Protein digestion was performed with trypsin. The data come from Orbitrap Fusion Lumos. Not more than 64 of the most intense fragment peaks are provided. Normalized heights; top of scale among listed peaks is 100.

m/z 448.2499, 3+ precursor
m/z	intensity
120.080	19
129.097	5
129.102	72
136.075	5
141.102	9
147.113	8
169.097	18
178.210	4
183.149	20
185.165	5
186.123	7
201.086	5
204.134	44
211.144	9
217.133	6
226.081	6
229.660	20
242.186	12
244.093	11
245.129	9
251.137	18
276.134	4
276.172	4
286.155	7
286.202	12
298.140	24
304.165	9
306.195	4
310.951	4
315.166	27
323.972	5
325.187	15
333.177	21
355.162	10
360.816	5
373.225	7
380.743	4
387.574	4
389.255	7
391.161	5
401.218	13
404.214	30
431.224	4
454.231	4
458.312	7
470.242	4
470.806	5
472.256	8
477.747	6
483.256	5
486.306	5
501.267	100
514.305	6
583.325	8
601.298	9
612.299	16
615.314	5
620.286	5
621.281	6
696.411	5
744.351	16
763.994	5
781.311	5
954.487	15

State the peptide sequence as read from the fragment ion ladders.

The precursor at m/z 448.2499 with charge 3+ has a neutral mass of 1341.728 Da.

For the y series, read from the C-terminus and start from water plus a proton (19.018):
y1 147.113: +128.095 = K
y2 204.134: +57.021 = G
y3 333.177: +129.043 = E
y4 404.214: +71.037 = A
y5 501.267: +97.053 = P
y7 744.351: +243.084 = a gap that could be D + Q, or E + N, or G + W
y9 954.487: +210.136 = a gap that could be L/I + P
From the last y ion to the intact peptide (MH+): 388.25 = a gap that this step does not resolve

b series, reading in from the N-terminus, initial value a proton (1.007):
b2 242.186: +241.179 = a gap that could be K + L/I
b3 389.255: +147.069 = F
b4 486.306: +97.051 = P

b 486.306 plus y 744.351 differs from the neutral mass plus two protons by 113.09 = L/I

Putting the steps together: [gap 241.179]FPL[gap 243.084]PAEGK. This is not a full sequence. Leu and Ile weigh the same, so both are written L.

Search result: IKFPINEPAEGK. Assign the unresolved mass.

IK weighs 241.179, for the gap of 241.179.
NE weighs 243.086, for the gap of 243.084.
Peptide mass: 1341.729 Da (calculated).

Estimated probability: 99%
Marked peaks: 501.267: y_5 | 129.102: y_1-H2O | 204.134: y_2 | 404.214: y_4 | 315.166: y_3-H2O | 298.140: EPA internal | 333.177: y_3 | 183.149: PI-CO internal | 120.080: imm(F) | 251.137: y_5(2+) | 169.097: PA internal | 744.351: y_7 | 612.299: y_6-H2O | 954.487: y_9 | 325.187: PIN internal | 242.186: b_2 | 244.093: NE internal | 355.162: PAEG internal | 211.144: PI internal | 141.102: PA-CO internal | 245.129: FP internal | 147.113: y_1 | 472.256: FPIN internal | 373.225: KFP internal | 186.123: b_3-H2O(2+) | 389.255: b_3 | 458.312: a_4 | 217.133: FP-CO internal | 477.747: y_9(2+) | 226.081: NE-H2O internal | 201.086: AE internal | 483.256: y_5-H2O | 486.306: b_4 | 696.411: b_6-NH3 | 454.231: PINE internal | 276.172: KF internal